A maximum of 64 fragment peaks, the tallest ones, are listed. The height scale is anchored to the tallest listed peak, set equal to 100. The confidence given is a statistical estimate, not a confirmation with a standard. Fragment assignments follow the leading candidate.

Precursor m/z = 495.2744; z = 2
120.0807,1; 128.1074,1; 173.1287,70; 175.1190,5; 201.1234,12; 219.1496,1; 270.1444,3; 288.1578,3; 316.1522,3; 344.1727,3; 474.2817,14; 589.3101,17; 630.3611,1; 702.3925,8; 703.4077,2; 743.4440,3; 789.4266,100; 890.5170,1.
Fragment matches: [(173.1287, "a2"), (175.1190, "y1"), (201.1234, "b2"), (270.1444, "b3-H2O"), (288.1578, "b3"), (316.1522, "int(SLD)"), (344.1727, "y2-NH3"), (474.2817, "y3"), (589.3101, "y4"), (702.3925, "y5"), (789.4266, "y6")]
Matches:
1. SISLDLWR - high, 99%
Modifications: none; Theoretical neutral mass: 988.5342 Da; Intensity explained: 96%; Cleavages seen: 5 of 7; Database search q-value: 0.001; Order not shown by the fragments: S1-I2, L6-W7

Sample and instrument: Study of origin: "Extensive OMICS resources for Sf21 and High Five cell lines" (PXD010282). The study covers Spodoptera frugiperda and Trichoplusia ni. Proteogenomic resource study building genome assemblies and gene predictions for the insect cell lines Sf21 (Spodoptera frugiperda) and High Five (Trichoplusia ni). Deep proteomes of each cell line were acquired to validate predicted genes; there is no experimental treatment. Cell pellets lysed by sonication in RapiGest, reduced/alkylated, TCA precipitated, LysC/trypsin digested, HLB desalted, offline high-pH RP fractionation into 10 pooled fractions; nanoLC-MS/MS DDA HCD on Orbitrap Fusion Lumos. Recorded for this sample: strain: High Five; material: cells; extract: tryptic peptides, high pH reversed-phase prefractionated; method: MaxQuant Andromeda peak list, HCD FTMS. Protein digestion was performed with trypsin. Fragment m/z values are singly charged equivalents where a charge could be assigned, and as recorded otherwise.